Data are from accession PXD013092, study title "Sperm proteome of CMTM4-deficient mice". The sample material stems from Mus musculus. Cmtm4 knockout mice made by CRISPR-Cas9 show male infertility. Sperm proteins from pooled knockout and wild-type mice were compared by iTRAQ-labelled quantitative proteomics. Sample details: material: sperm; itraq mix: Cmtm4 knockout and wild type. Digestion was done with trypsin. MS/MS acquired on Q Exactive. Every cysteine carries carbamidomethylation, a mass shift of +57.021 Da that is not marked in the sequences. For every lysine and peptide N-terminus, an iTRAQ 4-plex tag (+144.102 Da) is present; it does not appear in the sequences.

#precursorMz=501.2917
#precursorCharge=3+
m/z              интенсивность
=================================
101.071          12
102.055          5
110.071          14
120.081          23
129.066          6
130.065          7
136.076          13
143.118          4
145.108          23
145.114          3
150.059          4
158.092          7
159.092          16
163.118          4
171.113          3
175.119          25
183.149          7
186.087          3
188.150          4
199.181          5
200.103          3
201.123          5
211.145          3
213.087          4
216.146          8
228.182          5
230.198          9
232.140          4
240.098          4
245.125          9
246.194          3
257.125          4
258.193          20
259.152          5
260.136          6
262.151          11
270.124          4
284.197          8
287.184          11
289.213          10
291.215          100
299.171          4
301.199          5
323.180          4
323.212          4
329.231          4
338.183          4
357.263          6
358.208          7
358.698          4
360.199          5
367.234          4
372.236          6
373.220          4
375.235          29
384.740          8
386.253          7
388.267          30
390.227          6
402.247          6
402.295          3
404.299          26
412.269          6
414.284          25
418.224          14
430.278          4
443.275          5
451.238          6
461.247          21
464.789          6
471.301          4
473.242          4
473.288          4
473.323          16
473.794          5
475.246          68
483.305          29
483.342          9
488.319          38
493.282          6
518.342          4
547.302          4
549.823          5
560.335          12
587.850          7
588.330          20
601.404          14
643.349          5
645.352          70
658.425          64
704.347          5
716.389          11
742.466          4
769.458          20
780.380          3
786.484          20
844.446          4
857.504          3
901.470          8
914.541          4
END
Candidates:
1) AAMGLGAQGLILSR | 99%
Modified residues: only the fixed ones
Elemental formula: C62[13C]3H116N19[15N]O18S
Calculated monoisotopic mass: 1500.8568 Da
Matched intensity: 49%
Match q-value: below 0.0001
Protein: 2-hydroxyacyl-CoA lyase 2 (Ilvbl, Q8BU33)
Location: 578-591
Peak assignments:
  175.12 y1+ +R
  262.15 y2+ +S
  375.24 y3+ +L
  488.32 y4+ +I
  601.40 y5+ +L
  658.43 y6+ +G
  786.48 y7+ +Q
  914.54 y9+ +GA
  216.15 b1+ +A
  287.18 b2+ +A
  418.22 b3+ +M
  475.25 b4+ +G
  588.33 b5+ +L
  645.35 b6+ +G
  716.39 b7+ +A
  844.45 b8+ +Q
  901.47 b9+ +G
  158.09 y1-NH3+
  245.13 y2-NH3+
  358.21 y3-NH3+
  769.46 y7-NH3+
  384.74 y7-H2O++
  188.15 a1+
  390.23 a3+
  560.34 a5+
  129.07 int(GA)
  143.12 int(GL-CO)
  171.11 int(GL)
  186.09 int(QG)
  200.10 int(AQ)
  201.12 int(LS)
  257.13 int(GAQ)
  284.20 int(GLI)
  299.17 int(QGL)
  101.07 imm(Q)
  145.11 tag ion